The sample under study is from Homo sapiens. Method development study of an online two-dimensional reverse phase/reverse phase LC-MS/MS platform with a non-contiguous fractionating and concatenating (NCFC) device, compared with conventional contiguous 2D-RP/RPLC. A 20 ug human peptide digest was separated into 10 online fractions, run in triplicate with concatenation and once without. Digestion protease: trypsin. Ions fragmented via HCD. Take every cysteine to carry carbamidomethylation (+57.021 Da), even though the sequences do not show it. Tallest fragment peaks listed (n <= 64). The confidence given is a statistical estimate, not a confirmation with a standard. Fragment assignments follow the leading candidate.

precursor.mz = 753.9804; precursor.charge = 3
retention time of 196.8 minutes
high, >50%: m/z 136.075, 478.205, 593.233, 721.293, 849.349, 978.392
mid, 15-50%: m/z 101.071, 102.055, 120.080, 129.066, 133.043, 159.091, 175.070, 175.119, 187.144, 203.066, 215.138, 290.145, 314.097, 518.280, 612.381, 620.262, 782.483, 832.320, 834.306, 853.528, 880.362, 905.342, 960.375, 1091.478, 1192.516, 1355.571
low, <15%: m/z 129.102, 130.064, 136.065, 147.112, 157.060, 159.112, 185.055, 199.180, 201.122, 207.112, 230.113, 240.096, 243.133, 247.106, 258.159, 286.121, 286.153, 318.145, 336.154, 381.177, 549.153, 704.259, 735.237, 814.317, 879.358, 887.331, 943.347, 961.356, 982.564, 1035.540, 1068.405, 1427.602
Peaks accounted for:
y1 +R: 175.12
y2 +D: 290.15
y4 +GM: 478.21
y5 +D: 593.23
y6 +Q: 721.29
y7 +Q: 849.35
y8 +E: 978.39
y9 +L: 1091.48
y10 +T: 1192.52
b2 +DS: 203.07
b6: 735.24
b7 +V: 834.31
b8 +A: 905.34
b9 +Y: 1068.41
y6-NH3: 704.26
y7-NH3: 832.32
y8-H2O: 960.38
y8-NH3: 961.36
b2-H2O: 185.06
b3-H2O: 314.10
b8-H2O: 887.33
a2: 175.07
internal TL-CO: 187.14
internal TL: 215.14
internal LE: 243.13
internal WV-CO: 258.16
internal WV: 286.15
internal AYT-H2O: 318.15
internal AYT: 336.15
immonium Q: 101.07
immonium E: 102.06
immonium C(cam): 133.04
immonium Y: 136.08
immonium W: 159.09
Top candidate: DSEGCWVAYTLEQQDGMDR
Est. probability: 99%
Not ruled out: none in contention
Modifications: only the fixed ones; Calculated monoisotopic mass: 2258.9208 Da; Precursor mass error: -0.7 ppm; Share of listed intensity explained: 71%; Source protein: Integrin beta-2 (ITGB2, P05107); Protein's organism: Homo sapiens; Observed mass: 2258.919 Da